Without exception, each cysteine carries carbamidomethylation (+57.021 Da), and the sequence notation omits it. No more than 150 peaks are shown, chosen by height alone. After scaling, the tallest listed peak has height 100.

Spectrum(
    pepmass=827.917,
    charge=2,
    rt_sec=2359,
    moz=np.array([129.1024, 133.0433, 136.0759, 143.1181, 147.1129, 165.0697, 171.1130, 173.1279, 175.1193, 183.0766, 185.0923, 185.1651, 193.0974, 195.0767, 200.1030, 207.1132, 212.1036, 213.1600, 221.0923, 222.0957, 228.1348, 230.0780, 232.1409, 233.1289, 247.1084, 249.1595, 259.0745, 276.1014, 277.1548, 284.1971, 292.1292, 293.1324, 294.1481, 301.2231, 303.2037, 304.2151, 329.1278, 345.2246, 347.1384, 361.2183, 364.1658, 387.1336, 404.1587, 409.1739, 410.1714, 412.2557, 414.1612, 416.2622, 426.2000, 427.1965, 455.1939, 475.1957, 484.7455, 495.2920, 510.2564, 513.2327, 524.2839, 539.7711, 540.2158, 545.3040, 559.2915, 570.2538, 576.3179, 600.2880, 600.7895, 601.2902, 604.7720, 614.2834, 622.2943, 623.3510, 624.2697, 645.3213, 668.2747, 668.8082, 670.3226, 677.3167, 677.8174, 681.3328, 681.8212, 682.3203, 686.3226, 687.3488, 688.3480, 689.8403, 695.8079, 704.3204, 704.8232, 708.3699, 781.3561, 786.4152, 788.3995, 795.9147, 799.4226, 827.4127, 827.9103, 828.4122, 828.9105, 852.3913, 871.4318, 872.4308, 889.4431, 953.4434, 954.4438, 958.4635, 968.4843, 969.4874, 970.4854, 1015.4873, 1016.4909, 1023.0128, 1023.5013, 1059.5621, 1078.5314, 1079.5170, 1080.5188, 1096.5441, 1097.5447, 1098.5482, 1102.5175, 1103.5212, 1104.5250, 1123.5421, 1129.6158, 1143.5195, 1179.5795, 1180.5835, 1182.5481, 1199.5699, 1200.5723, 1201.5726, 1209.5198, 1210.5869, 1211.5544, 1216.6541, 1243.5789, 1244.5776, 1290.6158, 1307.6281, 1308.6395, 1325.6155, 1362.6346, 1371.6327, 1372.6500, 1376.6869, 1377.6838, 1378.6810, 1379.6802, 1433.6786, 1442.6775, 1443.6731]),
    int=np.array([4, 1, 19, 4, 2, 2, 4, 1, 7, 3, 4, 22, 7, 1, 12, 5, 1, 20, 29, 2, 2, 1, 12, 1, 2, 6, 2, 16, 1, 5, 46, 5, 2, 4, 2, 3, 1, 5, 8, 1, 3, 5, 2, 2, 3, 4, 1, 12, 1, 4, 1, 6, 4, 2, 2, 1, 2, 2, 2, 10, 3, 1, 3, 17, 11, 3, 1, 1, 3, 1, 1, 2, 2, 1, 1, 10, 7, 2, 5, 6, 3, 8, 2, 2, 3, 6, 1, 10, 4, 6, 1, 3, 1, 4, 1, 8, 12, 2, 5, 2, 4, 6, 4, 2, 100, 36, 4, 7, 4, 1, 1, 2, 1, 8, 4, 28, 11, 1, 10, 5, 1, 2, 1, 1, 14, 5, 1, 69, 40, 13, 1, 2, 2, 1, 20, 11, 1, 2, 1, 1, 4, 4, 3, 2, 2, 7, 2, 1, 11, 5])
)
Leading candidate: LVAQM(+15.99)QPYYEALGR (0.99)
Mods: oxidation on M5
Monoisotopic mass: 1653.8185 Da
Explained intensity: 52%
Bonds covered: 12 of 13
Neutral mass: 1653.819 Da
Order taken from the database: L1-V2
Matched peaks: 136.0759 Imm-Y | 143.1181 int. VA-CO | 171.1130 int. VA | 175.1193 y1 | 185.1651 a2 | 200.1030 int. AQ | 213.1600 b2 | 232.1409 y2 | 276.1014 int. QM(+15.99) | 284.1971 b3 | 345.2246 y3 | 347.1384 int. AQM(+15.99) | 404.1587 int. QM(+15.99)Q | 412.2557 b4 | 416.2622 y4 | 475.1957 int. AQM(+15.99)Q | 484.7455 y8++ | 495.2920 b5-CH4SO | 539.7711 y9-H2O++ | 545.3040 y5 | 559.2915 b5 | 622.2943 y10++ | 623.3510 b6-CH4SO | 624.2697 int. PYYEA | 670.3226 b6-NH3 | 677.3167 y11-H2O++ | 677.8174 y11-H2O++ isotope | 686.3226 y11++ | 687.3488 b6 | 688.3480 b6 isotope | 708.3699 y6 | 795.9147 parent-CH4SO++ | 871.4318 y7 | 872.4308 y7 isotope | 968.4843 y8 | 969.4874 y8 isotope | 970.4854 y8 2nd isotope | 1078.5314 y9-H2O | 1079.5170 y9-NH3 | 1080.5188 y9-NH3 isotope | 1096.5441 y9 | 1097.5447 y9 isotope | 1098.5482 y9 2nd isotope | 1179.5795 y10-CH4SO | 1180.5835 y10-CH4SO isotope | 1243.5789 y10 | 1244.5776 y10 isotope | 1371.6327 y11 | 1378.6810 y12-CH4SO | 1379.6802 y12-CH4SO isotope | 1442.6775 y12 | 1443.6731 y12 isotope
Probably co-isolated: GYAYPSGGDVYYSVR/2 at m/z 827.38, with 221.0923 b2 | 292.1292 b3 | 361.2183 y3 | 455.1939 b4 | 524.2839 y4 | 786.4152 y6 | 958.4635 y8 | 1015.4873 y9 | 1102.5175 y10 | 1199.5699 y11 | 1362.6346 y12 | 1433.6786 y13

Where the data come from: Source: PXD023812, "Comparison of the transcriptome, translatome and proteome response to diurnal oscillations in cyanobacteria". This one is from Synechocystis sp. PCC 6803 substr. GT-I. Sample details: strain: PCC 6803 substrain GT-I; material: cells; medium: BG-11; setting: turbidostat photobioreactor, artificial day-night light regime, 7% CO2. The enzyme used for digestion was trypsin. Recorded with HCD fragmentation (instrument: Q Exactive HF).